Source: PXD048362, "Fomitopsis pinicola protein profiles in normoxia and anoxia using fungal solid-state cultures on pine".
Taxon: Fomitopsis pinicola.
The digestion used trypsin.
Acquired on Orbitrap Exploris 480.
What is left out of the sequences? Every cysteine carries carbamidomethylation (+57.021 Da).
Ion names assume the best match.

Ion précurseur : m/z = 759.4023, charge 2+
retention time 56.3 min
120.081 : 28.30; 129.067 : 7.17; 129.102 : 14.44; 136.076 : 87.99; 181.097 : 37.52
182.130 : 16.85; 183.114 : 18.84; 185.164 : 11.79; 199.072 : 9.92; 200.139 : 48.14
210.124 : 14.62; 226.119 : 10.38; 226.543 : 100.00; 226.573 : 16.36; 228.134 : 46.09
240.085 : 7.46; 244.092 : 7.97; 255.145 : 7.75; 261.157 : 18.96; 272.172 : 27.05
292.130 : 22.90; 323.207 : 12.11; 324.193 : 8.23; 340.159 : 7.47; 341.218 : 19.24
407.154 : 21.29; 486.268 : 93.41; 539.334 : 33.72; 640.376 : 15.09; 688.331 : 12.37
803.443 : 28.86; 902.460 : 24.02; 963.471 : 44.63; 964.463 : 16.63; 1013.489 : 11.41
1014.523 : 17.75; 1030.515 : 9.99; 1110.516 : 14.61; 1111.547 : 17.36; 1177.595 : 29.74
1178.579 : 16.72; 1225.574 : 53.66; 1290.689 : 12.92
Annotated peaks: [(261.16, "y(2)"), (486.27, "y(4)"), (688.33, "y(6)"), (902.46, "y(8)"), (1030.52, "y(9)"), (1177.60, "y(10)"), (1290.69, "y(11)"), (228.13, "b(2)"), (341.22, "b(3)"), (129.10, "y(1)-18"), (1013.49, "y(9)-17"), (210.12, "b(2)-18"), (323.21, "b(3)-18"), (324.19, "b(3)-17"), (1014.52, "b(9)-18"), (200.14, "a(2)"), (120.08, "imm(F)")]
Peptide: QVIFQTLSDPQNK [firm, 99%]
Monoisotopic mass: 1516.7886 Da
Error: +1.0 ppm
Protein match: Importin N-terminal domain-containing protein (FOMPIDRAFT_1037743, S8E389)